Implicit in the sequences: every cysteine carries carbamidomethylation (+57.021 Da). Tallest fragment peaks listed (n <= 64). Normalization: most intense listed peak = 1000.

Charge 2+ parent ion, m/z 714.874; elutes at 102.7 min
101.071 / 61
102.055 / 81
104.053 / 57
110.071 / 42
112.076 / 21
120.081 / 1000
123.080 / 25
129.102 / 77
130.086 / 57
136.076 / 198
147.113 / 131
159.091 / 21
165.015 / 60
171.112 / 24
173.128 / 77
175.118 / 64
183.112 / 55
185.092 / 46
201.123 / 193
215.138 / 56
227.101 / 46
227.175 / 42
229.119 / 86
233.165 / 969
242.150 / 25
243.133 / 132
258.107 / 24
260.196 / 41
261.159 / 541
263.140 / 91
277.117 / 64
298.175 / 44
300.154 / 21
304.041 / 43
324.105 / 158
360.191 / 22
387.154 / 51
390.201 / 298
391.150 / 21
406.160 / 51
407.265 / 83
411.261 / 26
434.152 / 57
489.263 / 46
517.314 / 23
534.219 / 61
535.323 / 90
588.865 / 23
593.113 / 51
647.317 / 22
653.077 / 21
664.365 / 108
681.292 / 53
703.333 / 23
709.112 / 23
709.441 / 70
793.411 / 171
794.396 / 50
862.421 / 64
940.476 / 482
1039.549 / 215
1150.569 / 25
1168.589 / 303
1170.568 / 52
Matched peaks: y1 (147.113) | y2 (260.196) | y3 (407.265) | y4 (535.323) | y5 (664.365) | y6 (793.411) | y7 (940.476) | y8 (1039.549) | y9 (1168.589) | b2 (261.159) | b3 (390.201) | y1-H2O (129.102) | y1-NH3 (130.086) | y4-H2O (517.314) | y9-H2O (1150.569) | a2 (233.165) | internal EV-CO (201.123) | internal LE-CO (215.138) | internal EV (229.119) | internal LE (243.133) | internal EQ (258.107) | internal FE (277.117) | internal FEE (406.160) | internal FEEQ (534.219) | immonium Q (101.071) | immonium E (102.055) | immonium F (120.081)
Putative peptide: FLEVFEEQFLK (99%)
Monoisotopic mass: 1427.7337 Da | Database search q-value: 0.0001 | Precursor neutral mass: 1427.733 Da

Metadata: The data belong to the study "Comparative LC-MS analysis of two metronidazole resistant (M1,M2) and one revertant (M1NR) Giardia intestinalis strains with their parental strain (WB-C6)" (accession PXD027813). Taxonomy: Giardia lamblia ATCC 50803. Recorded for this sample: material: trophozoite cells; medium: TYI-S-33; strain: WB-C6; genotype: parental, metronidazole sensitive. Proteolytic enzyme: trypsin. Recorded with HCD fragmentation (instrument: Q Exactive Plus).